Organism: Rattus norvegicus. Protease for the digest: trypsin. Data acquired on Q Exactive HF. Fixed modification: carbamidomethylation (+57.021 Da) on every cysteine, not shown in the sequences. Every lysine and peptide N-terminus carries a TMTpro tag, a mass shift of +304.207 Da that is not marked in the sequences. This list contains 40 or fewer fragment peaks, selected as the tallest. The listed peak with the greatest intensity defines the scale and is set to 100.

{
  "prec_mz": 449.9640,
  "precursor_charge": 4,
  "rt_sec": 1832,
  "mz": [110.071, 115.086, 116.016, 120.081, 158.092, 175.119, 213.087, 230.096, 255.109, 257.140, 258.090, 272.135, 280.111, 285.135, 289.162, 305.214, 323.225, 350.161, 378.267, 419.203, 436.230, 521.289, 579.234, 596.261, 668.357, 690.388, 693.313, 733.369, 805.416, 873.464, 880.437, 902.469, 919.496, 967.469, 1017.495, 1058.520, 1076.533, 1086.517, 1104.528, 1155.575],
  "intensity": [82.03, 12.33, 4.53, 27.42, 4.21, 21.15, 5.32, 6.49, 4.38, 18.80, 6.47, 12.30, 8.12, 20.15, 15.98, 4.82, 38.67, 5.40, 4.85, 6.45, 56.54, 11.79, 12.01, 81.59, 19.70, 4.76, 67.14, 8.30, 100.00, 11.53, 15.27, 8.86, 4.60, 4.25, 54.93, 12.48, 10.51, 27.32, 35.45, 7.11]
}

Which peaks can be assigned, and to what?
805.42  b4
110.07  immonium H
596.26  y4
693.31  y5
436.23  y3
1017.50  b6
1104.53  b7
120.08  immonium F
1086.52  b7-18
175.12  y1
289.16  y2
272.14  y2-17
579.23  y4-17
1076.53  a7
902.47  b5
230.10  internal PC-28
258.09  internal PC
419.20  y3-17
213.09  internal DP
305.21  cleaved tag
690.39  b3
158.09  y1-17

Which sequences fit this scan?
HFTDPDSPCFNR
ID confidence: confident

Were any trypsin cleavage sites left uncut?
Missed cleavages: none.

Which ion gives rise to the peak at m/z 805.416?
The ion b4 accounts for m/z 805.416: the first 4 residues (HFTD), charge 1+.

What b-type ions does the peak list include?
b3, b4, b5, b6 and b7.